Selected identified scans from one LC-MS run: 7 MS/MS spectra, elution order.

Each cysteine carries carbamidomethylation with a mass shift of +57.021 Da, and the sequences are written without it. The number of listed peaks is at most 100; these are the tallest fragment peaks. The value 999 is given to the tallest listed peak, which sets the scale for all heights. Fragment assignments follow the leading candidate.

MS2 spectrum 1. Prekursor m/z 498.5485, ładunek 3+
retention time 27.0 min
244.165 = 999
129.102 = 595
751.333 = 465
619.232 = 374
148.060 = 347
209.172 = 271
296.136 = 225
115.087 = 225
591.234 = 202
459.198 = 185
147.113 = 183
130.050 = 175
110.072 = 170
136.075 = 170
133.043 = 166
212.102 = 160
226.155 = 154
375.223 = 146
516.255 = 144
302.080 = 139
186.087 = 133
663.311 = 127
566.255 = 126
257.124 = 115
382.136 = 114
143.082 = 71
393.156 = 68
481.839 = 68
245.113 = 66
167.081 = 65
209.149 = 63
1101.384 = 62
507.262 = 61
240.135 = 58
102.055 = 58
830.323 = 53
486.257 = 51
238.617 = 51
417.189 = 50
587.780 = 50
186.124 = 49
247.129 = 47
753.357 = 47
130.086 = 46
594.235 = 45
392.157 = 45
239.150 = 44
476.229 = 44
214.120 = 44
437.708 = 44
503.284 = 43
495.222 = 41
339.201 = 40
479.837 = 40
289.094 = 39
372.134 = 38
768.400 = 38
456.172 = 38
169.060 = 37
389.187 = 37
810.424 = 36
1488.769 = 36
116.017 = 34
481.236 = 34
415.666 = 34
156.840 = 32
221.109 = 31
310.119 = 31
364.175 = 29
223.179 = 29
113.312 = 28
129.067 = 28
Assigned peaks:
148.060,y1
247.129,y2
375.223,y3
503.284,y4
663.311,y5
437.708,y7^2+
296.136,b3
459.198,b4
619.232,b5
310.119,b5^2+
830.323,b7
415.666,b7^2+
130.050,y1-H2O
486.257,y4-NH3
1101.384,b9-NH3
591.234,a5
372.134,int CPN
417.189,int CQK
516.255,int CQKV
102.055,imm. E
110.072,imm. H
133.043,imm. C(cam)
136.075,imm. Y
Possible identities:
1. GTHYCPNCQKVE selected as M+1 (confidence 99%)

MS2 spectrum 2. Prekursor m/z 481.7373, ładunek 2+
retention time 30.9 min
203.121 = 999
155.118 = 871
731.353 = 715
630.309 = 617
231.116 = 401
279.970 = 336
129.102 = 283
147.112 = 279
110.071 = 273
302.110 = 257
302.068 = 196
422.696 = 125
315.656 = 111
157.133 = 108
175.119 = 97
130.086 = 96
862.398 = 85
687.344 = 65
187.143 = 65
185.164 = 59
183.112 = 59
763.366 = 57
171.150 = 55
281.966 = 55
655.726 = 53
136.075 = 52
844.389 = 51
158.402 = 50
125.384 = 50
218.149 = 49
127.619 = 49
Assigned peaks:
147.112,y1
218.149,y2
630.309,y6
315.656,y6^2+
731.353,y7
862.398,y8
231.116,b2
129.102,y1-H2O
130.086,y1-NH3
844.389,y8-H2O
422.696,y8-H2O^2+
203.121,a2
Possible identities:
1. VMTPDEAAK selected as M+1 (confidence 99%)

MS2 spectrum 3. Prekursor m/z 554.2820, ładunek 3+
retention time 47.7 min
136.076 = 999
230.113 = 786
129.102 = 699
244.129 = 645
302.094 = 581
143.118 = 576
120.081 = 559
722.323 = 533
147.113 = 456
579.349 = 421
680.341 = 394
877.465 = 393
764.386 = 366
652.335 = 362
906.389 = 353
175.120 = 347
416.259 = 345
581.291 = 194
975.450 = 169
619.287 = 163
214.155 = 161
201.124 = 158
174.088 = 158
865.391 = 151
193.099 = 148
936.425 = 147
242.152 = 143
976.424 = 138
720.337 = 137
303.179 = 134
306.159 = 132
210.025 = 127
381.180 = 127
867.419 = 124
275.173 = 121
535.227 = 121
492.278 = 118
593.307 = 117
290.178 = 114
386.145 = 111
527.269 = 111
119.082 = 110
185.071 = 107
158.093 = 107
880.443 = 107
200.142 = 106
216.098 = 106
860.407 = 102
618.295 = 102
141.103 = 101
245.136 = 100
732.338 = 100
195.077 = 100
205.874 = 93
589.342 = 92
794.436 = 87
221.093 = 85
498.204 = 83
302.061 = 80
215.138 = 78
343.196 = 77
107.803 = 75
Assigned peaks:
147.113,y1
381.180,y3
581.291,y5
652.335,y6
867.419,y8
593.307,b6
680.341,b7
880.443,b9
129.102,y1-H2O
143.118,a2
Possible identities:
1. IGDHAVSISQATVSM[Oxidation]K selected as M+1 (confidence 99%)

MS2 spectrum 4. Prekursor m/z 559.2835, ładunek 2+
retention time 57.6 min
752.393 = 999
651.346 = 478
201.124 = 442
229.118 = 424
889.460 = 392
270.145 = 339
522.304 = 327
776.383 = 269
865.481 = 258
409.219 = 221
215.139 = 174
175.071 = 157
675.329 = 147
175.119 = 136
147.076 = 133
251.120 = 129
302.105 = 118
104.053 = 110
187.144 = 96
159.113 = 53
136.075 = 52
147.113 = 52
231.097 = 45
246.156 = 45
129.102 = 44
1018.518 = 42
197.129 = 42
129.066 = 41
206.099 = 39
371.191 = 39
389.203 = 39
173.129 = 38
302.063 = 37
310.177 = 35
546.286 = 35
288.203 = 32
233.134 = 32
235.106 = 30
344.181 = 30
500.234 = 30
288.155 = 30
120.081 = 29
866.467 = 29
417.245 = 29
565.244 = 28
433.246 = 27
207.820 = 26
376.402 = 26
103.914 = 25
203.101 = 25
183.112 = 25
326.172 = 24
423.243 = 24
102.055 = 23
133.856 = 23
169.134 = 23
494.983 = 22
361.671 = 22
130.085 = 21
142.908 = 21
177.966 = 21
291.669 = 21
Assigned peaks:
175.119,y1
288.203,y2
417.245,y3
546.286,y4
675.329,y5
776.383,y6
889.460,y7
1018.518,y8
229.118,b2
201.124,a2
326.172,int ELT-H2O
344.181,int ELT
102.055,imm. E
Possible identities:
1. VELTEEELR (confidence 90%)

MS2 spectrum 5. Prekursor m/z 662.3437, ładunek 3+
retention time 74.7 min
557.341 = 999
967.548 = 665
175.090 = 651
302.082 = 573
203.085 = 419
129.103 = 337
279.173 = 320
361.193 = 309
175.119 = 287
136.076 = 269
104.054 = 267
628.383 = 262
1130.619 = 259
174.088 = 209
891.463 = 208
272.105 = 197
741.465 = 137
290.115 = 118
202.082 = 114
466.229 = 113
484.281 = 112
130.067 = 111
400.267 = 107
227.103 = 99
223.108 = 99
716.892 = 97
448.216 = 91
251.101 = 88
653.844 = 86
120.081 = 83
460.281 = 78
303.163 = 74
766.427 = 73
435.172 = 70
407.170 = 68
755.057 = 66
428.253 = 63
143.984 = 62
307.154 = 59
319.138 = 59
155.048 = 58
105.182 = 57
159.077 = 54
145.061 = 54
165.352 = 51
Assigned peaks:
175.119,y1
460.281,y4
557.341,y5
279.173,y5^2+
628.383,y6
741.465,y7
967.548,y9
484.281,y9^2+
1130.619,y10
716.892,y13^2+
766.427,y14^2+
891.463,y16^2+
203.085,b2
290.115,b3
272.105,b3-H2O
435.172,b4-H2O
175.090,a2
159.077,int AS
223.108,int SY-CO
227.103,int PE
251.101,int SY
466.229,int SSKY
104.054,imm. M
136.076,imm. Y
Possible identities:
1. MASYVSSKYPELAPATLR selected as M+1 (confidence 99%)

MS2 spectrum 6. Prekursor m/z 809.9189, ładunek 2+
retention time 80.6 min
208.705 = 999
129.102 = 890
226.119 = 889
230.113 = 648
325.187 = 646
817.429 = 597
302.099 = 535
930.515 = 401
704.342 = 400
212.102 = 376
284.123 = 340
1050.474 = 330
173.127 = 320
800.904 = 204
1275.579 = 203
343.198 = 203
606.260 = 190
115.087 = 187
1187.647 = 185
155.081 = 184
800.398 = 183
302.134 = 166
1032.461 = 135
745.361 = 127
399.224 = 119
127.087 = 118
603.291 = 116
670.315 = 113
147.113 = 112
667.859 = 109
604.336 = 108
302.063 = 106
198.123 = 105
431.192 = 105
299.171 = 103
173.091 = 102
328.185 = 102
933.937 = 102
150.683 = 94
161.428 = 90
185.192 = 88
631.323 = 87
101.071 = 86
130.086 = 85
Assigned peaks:
603.291,y4
704.342,y5
817.429,y6
930.515,y7
1187.647,y10
667.859,y11^2+
155.081,b2
284.123,b3
431.192,b4
800.398,y6-NH3
670.315,b7-H2O
127.087,a2
800.904,precursor-NH3^2+
101.071,imm. Q
Possible identities:
1. GPEFGSLIITHYQR selected as M+1 (confidence 99%)

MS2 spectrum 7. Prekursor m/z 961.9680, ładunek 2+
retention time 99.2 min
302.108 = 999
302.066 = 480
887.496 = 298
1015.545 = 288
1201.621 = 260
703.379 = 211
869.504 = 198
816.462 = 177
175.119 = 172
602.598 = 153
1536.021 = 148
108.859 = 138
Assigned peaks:
175.119,y1
703.379,y6
816.462,y7
887.496,y8
1015.545,y9
1201.621,y10
Possible identities:
1. EFDSELWQAIAAEEKR selected as M+1 (confidence 90%)

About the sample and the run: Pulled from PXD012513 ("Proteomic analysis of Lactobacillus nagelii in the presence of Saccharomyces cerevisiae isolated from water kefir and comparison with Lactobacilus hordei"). The sample: organism: Liquorilactobacillus hordei; strain: TMW 1.1822; material: whole culture cells; treatment: none (single culture); time: 10 hour; medium: water kefir medium. The protease here was trypsin. The fragmentation method was HCD, and the measurements were made on Q Exactive HF.